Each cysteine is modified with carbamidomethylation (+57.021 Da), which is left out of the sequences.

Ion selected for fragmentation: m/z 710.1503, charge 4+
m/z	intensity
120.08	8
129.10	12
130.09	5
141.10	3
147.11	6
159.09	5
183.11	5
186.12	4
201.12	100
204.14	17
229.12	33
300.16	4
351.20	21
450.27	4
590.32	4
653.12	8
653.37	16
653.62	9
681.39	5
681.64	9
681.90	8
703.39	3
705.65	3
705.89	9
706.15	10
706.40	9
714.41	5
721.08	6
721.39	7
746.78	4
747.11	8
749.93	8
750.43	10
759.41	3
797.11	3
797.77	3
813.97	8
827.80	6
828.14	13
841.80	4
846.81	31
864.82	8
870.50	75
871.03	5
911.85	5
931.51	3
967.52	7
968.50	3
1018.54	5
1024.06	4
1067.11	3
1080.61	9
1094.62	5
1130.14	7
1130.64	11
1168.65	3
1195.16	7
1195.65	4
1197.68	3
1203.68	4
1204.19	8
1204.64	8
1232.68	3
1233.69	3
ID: DLAGNEQRTLIKAYGIRFDIIVFGK [99%]
Chemical formula: C130H209N35O36
Error: +4.3 ppm
Backbone bonds with an ion: 14 of 24
Protein: P2X purinoceptor 4 (P2RX4, Q99571)
Residues: 302-326
Order not fixed by the main ion series: N5-E6, Q7-I11, Y14-F18
Peak identities: 120.08 [imm F] | 129.10 [y1-H2O] | 130.09 [y1-NH3] | 147.11 [y1] | 186.12 [y2-H2O] | 201.12 [a2] | 204.14 [y2] | 229.12 [b2] | 300.16 [b3] | 351.20 [y3] | 450.27 [y4] | 653.12 [y23 4+] | 653.37 [y23 4+ M+1] | 653.62 [y23 4+ M+2] | 681.39 [y24 4+] | 681.64 [y24 4+ M+1] | 681.90 [y24 4+ M+2] | 705.65 [parent-H2O 4+] | 705.89 [b13 2+] | 706.40 [b13 2+ M+1] | 714.41 [y12 2+] | 721.39 [b19 3+] | 746.78 [y19 3+] | 747.11 [y19 3+ M+1] | 749.93 [y13 2+] | 750.43 [y13 2+ M+1] | 813.97 [y14 2+] | 827.80 [y21 3+] | 828.14 [y21 3+ M+1] | 846.81 [y22 3+] | 870.50 [y23 3+] | 1024.06 [b18 2+]

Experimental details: Sample origin: Homo sapiens. enzyme=trypsin. Fragmentation = HCD.